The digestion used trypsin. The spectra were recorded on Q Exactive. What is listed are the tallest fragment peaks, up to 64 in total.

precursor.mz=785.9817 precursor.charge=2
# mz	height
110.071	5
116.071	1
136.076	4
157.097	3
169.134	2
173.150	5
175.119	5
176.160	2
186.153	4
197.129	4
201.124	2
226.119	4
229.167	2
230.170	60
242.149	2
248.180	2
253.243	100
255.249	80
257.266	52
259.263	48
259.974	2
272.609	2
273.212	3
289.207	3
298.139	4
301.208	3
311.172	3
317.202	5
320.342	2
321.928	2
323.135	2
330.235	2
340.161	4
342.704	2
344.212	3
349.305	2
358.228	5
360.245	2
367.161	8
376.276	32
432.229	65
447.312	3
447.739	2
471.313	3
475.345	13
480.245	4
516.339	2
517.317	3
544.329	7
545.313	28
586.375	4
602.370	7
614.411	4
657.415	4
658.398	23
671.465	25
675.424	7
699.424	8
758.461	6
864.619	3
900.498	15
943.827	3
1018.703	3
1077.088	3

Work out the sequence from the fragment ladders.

The neutral mass is 1569.949 Da for the 2+ precursor at m/z 785.9817.

y series | from C-terminus | start H2O + H+ (19.018):
y1 376.276: +357.258 = K(+229.16)
y2 475.345: +99.069 = V
y4 671.465: +196.120 = a gap consistent with P + V
Mass difference, last y ion to MH+: 899.49 = residues left unassigned

With a proton (1.007) as the starting point, the b ladder from the N-terminus reads:
b1 317.202: +316.195 = S with the terminal +229.16
b2 432.229: +115.027 = D
b3 545.313: +113.084 = L/I
b4 658.398: +113.085 = L/I
b6 900.498: +242.100 = a gap consistent with N + Q

Partial sequence: (tmt)-SDLL[242.100][196.120]VK(tmt). Any L could be I.

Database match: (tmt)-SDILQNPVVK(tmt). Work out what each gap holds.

242.100 Da is QN, whose residues add up to 242.102.
196.120 Da is PV, whose residues add up to 196.121.
Its calculated mass is 1569.950 Da, and the precursor gives 1569.949.

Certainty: 0.99
Fragment matches: 432.229 [b(2)+]; 230.170 [tag ion]; 376.276 [y(1)+]; 545.313 [b(3)+]; 671.465 [y(4)+]; 658.398 [b(4)+]; 900.498 [b(6)+]; 475.345 [y(2)+]; 317.202 [b(1)+]; 340.161 [QNP internal]; 311.172 [NPV internal]; 517.317 [a(3)+]; 289.207 [a(1)+]